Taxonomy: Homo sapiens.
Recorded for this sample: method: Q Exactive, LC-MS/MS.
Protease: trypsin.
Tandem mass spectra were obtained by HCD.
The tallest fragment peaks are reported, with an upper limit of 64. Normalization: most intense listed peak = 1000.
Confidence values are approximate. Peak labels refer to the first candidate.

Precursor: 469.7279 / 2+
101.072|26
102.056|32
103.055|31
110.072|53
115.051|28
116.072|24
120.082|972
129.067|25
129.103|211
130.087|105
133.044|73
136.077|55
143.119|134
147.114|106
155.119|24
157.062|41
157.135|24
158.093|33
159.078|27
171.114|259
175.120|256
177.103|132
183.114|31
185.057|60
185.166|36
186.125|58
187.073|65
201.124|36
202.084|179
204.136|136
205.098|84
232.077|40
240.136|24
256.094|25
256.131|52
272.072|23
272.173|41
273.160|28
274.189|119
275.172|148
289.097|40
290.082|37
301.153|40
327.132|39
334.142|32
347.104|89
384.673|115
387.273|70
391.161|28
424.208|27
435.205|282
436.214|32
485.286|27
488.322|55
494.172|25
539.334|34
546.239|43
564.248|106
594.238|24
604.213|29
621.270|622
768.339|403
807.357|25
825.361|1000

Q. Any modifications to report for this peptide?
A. Yes (deamidation on Q5 and carbamidomethylation on C6).

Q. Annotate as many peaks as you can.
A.
* 825.361 = y8
* 120.082 = imm F
* 621.270 = y6
* 768.339 = y7
* 435.205 = y4
* 171.114 = b2
* 129.103 = y1-H2O
* 275.172 = y3
* 204.136 = y2
* 143.119 = a2
* 177.103 = int(GF-CO)
* 384.673 = y7++
* 564.248 = y5
* 147.114 = y1
* 130.087 = y1-NH3
* 347.104 = int(GQ[+0.9840]C[+57.0215])
* 205.098 = int(GF)
* 133.044 = imm C(cam)
* 187.073 = int(GQ[+0.9840])
* 186.125 = y2-H2O
* 232.077 = int(C[+57.0215]A)
* 289.097 = int(C[+57.0215]AG)
* 290.082 = int(Q[+0.9840]C[+57.0215])
* 334.142 = int(FGQ[+0.9840])
* 391.161 = int(GFGQ[+0.9840])
* 159.078 = int(GQ[+0.9840]-CO)
* 101.072 = int(AG-CO)
* 494.172 = int(FGQ[+0.9840]C[+57.0215])
* 129.067 = int(AG)

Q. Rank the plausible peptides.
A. IGFGQ[+0.9840]C[+57.0215]AGK
ID confidence: secure, 99%

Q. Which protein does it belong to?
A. Fumarylacetoacetase (FAH, P16930), residues 403 to 411.

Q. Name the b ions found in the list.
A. b2.

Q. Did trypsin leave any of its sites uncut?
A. None.

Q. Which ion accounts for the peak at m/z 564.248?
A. m/z 564.248 is y5: the last 5 residues (QCAGK), charge 1+.